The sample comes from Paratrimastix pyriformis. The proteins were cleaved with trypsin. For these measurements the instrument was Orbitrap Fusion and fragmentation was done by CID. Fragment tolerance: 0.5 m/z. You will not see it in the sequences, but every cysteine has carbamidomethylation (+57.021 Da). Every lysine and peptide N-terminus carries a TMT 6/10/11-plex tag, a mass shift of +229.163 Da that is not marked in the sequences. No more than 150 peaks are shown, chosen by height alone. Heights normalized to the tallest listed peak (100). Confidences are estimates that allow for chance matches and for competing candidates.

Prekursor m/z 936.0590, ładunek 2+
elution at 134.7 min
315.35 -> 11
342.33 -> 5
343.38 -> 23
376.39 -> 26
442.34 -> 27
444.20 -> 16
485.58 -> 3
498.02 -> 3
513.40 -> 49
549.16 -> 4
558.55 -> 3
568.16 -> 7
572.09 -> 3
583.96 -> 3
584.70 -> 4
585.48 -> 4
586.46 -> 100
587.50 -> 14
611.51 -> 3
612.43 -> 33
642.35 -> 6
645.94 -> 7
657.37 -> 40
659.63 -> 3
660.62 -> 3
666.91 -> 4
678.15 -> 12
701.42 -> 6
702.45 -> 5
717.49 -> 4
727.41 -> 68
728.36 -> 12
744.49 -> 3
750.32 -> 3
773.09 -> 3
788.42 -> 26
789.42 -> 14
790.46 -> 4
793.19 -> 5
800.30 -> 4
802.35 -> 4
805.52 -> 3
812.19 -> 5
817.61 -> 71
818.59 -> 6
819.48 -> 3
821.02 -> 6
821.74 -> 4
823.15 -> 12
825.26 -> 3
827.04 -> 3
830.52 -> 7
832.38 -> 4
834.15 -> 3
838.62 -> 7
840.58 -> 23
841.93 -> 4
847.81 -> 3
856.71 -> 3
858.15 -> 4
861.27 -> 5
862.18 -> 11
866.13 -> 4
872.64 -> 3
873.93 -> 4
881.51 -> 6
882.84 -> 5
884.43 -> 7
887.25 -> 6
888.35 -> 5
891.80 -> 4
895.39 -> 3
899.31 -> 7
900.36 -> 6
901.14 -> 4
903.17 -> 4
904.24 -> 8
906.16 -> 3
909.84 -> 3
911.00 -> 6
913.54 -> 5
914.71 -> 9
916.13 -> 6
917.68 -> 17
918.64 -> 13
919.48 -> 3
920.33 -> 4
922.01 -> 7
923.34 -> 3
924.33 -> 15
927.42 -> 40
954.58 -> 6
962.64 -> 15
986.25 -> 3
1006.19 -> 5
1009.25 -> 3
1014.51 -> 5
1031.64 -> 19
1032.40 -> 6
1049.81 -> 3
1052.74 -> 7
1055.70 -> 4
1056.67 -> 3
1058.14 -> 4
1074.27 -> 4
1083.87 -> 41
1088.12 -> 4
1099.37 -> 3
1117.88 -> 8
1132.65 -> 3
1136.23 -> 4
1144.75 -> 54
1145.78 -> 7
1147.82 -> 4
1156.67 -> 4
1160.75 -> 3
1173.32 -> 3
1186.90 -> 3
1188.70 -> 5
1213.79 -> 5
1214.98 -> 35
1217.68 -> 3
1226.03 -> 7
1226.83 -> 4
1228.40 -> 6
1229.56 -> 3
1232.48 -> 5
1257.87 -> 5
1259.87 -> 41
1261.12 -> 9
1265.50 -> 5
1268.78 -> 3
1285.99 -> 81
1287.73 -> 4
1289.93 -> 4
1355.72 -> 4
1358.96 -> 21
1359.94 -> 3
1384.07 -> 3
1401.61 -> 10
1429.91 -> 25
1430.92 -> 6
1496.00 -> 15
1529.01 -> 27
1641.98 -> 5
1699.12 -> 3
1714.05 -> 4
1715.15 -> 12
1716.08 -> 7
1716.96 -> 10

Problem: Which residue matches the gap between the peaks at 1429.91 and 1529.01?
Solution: Delta = 99.10; match: valine (V) (residue mass 99.07).

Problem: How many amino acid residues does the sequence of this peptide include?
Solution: Peptide length = 13 residues.

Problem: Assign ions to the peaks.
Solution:
a(1) 315.35
b(1) 343.38
y(1) 376.39
b(2) 442.34
b(3) 513.40
y(3) 586.46
y(3) M+1 587.50
b(4) 612.43
y(4) 657.37
b(5) 727.41
b(5) M+1 728.36
y(5) 788.42
y(5) M+1 789.42
b(6) 840.58
y(6) 917.68
precursor-H2O++ 927.42
b(7) 954.58
y(7) 1031.64
b(8) 1083.87
y(8) 1144.75
y(8) M+1 1145.78
b(9) 1214.98
y(9) 1259.87
b(10)-NH3 1268.78
b(10) 1285.99
y(10) 1358.96
y(10) M+1 1359.94
y(11) 1429.91
y(11) M+1 1430.92
b(12) 1496.00
y(12) 1529.01

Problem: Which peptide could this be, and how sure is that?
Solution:
1) IVAVDLNEMAPIK | 0.99

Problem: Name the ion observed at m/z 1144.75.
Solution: What appears at m/z 1144.75 is y(8), namely the last 8 residues (LNEMAPIK), charge 1+.

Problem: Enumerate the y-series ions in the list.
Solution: y1, y3, y4, y5, y6, y7, y8, y9, y10, y11 and y12.

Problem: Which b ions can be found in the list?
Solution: b1, b2, b3, b4, b5, b6, b7, b8, b9, b10 and b12.

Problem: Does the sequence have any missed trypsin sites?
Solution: No missed cleavages.